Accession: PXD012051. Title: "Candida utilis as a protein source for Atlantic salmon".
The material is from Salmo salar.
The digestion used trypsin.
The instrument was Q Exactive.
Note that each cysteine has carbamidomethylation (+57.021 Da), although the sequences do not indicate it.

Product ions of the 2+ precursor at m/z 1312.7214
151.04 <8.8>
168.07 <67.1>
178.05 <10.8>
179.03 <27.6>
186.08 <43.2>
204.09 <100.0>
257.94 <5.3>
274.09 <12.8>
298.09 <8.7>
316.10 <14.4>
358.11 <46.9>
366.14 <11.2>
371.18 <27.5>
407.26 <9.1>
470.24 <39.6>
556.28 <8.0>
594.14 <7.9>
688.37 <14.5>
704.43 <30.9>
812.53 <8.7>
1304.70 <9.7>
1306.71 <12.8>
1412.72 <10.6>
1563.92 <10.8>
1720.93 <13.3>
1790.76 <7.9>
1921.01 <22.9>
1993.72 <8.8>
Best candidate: RPYSLAISAYALSLVDEAPSLFLK
Match confidence: 0.60
Lower-ranked matches: nothing close
Observed mass: 2623.428 Da
Fragment matches: 407.26 is y3+ | 704.43 is y6+ | 688.37 is b6+ | 1306.71 is b12+ | 1720.93 is b16+ | 1921.01 is b18+